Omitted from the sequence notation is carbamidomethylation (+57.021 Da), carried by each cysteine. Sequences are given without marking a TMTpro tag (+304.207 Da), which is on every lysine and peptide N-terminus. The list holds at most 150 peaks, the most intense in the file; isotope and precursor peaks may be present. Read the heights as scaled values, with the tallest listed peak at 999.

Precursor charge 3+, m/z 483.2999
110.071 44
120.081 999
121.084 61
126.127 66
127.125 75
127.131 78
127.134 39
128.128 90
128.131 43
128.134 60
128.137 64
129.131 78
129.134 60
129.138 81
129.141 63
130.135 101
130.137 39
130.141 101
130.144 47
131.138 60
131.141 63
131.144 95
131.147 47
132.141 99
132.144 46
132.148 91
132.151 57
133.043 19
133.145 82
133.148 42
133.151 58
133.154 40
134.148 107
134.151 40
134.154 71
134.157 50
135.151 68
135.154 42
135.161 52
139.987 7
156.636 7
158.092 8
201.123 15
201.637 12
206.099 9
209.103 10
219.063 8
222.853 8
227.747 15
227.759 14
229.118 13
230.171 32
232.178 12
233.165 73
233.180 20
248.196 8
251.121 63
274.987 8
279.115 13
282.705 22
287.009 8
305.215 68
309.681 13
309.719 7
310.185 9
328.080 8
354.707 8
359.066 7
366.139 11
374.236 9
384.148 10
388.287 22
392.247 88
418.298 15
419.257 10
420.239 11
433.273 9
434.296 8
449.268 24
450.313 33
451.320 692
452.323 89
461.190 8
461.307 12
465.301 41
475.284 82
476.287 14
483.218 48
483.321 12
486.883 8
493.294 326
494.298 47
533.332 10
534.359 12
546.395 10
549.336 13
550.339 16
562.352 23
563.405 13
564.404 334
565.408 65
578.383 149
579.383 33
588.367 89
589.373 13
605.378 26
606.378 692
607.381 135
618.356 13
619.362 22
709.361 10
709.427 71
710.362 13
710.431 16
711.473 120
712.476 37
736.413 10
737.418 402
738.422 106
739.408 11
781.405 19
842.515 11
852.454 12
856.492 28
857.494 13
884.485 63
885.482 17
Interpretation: STLMFLK
Reliability: confident, 99%
Other possibilities: n/a
Elemental formula: C55[13C]14H116N10[15N]4O16S | Precursor mass error: +0.9 ppm | Explained intensity: 89% | Backbone bonds with an ion: 6 of 6 | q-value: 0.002 | From protein: Protein N-terminal asparagine amidohydrolase (NTAN1, Q96AB6) | Organism: Homo sapiens | Neutral mass: 1446.878 Da
Ion assignments: 120.081 F immonium, 121.084 F immonium 13C, 126.127 reporter, 127.125 reporter, 127.131 reporter, 127.134 reporter, 128.128 reporter, 128.131 reporter, 128.134 reporter, 128.137 reporter, 129.131 reporter, 129.134 reporter, 129.138 reporter, 129.141 reporter, 130.135 reporter, 130.137 reporter, 130.141 reporter, 130.144 reporter, 131.138 reporter, 131.141 reporter, 131.144 reporter, 131.147 reporter, 132.141 reporter, 132.144 reporter, 132.148 reporter, 132.151 reporter, 133.145 reporter, 133.148 reporter, 133.151 reporter, 133.154 reporter, 134.148 reporter, 134.151 reporter, 134.154 reporter, 134.157 reporter, 135.151 reporter, 135.154 reporter, 135.161 reporter, 251.121 int. MF-CO, 279.115 int. MF, 282.705 y2^2+, 305.215 tag ion, 392.247 b1, 434.296 y1-NH3, 451.320 y1, 452.323 y1 13C, 465.301 a2, 475.284 b2-H2O, 476.287 b2-H2O 13C, 493.294 b2, 494.298 b2 13C, 546.395 y2-H2O, 564.404 y2, 565.408 y2 13C, 578.383 a3, 579.383 a3 13C, 588.367 b3-H2O, 589.373 b3-H2O 13C, 606.378 b3, 607.381 b3 13C, 709.427 a4, 710.431 a4 13C, 711.473 y3, 712.476 y3 13C, 737.418 b4, 738.422 b4 13C, 842.515 y4, 856.492 a5, 857.494 a5 13C, 884.485 b5, 885.482 b5 13C

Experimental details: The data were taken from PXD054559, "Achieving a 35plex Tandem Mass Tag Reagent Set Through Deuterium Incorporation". Species sampled: Homo sapiens. Experimental condition: material: cells. The digest was prepared with trypsin. The experiment used HCD for fragmentation.